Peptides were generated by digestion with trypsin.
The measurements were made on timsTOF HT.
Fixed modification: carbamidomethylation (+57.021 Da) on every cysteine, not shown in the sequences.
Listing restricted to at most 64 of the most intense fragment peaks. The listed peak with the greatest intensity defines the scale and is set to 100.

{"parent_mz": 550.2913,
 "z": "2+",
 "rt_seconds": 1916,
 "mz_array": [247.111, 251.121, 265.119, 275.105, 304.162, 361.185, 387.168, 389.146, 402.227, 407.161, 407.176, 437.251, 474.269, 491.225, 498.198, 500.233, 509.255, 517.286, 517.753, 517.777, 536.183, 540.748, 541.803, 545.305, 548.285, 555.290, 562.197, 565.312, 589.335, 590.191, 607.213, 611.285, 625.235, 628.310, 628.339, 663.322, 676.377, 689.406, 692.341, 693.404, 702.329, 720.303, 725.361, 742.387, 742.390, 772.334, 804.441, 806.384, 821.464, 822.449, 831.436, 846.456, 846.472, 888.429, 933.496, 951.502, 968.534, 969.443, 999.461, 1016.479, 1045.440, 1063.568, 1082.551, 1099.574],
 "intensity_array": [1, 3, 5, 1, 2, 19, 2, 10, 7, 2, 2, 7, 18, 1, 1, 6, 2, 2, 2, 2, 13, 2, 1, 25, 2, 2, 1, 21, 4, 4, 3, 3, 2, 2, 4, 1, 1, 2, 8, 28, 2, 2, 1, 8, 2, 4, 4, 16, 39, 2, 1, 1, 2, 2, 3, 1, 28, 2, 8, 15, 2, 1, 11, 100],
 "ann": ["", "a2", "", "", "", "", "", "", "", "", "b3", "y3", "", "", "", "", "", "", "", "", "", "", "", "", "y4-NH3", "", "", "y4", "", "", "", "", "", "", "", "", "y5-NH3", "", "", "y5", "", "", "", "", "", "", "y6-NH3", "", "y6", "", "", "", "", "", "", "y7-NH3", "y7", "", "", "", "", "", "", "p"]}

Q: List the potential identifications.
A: MFQKQVYR
Probability: 0.99
Further peaks fit a co-eluting peptide: EYNM[Oxidation]ALGER (2+, m/z 549.75): 304.162 = y2, 361.185 = y3, 474.269 = y4, 545.305 = y5, 625.235 = b5, 692.341 = y6, 806.384 = y7, 969.443 = y8